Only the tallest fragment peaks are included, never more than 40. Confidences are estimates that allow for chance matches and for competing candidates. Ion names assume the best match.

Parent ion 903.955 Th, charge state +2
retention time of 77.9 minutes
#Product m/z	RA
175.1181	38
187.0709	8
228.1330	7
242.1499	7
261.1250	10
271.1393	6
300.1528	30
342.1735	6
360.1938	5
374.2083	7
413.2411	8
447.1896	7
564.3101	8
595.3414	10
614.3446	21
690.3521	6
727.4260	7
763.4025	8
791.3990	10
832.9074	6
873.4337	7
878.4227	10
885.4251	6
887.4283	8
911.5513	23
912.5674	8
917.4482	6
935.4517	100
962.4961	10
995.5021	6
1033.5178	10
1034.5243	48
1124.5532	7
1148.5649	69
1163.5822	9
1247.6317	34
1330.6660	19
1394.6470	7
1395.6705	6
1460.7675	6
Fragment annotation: y10 = 935.4517 | y12 = 1148.5649 | y11 = 1034.5243 | y1 = 175.1181 | y13 = 1247.6317 | b3 = 300.1528 | y14-CH4SO = 1330.6660 | internal LM(+15.99) = 261.1250 | b6-CH4SO = 595.3414 | y8 = 791.3990 | y9 = 878.4227 | b2 = 187.0709 | b4 = 413.2411 | y14 = 1394.6470 | internal ILM(+15.99) = 374.2083 | y7 = 690.3521 | y10-H2O = 917.4482 | internal NVG = 271.1393 | internal LM(+15.99)V = 360.1938
Assignment: GEILM(+15.99)VNVGSTSTGGNVR - secure, 99%
Mods: oxidation on M5; Explained intensity: 70%; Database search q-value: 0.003

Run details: Proteins were subjected to digestion with trypsin. Fragmentation: HCD; instrument: Q Exactive.